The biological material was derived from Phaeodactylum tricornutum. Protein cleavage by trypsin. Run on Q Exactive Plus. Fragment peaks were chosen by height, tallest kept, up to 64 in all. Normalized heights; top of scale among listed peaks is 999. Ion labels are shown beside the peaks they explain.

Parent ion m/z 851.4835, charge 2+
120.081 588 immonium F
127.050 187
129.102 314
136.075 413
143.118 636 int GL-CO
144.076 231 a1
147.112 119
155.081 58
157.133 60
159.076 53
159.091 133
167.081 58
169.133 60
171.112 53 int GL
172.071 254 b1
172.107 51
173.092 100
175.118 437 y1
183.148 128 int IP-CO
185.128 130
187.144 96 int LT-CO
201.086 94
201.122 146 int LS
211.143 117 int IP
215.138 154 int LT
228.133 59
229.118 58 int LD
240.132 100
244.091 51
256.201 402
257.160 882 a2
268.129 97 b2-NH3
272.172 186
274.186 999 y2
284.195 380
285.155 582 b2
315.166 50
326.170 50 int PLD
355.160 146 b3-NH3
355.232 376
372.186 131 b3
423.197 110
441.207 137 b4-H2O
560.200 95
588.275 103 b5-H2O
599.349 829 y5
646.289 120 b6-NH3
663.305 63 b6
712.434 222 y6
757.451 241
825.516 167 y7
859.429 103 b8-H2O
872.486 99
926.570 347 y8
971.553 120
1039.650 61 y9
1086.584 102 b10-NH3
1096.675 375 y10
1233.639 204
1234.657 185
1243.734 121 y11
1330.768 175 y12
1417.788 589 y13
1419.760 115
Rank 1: [+57.0215]-NLSSFGLTLIPLDVR
Match probability: 75%
Other candidates: anything else (25%)
Observed mass: 1700.952 Da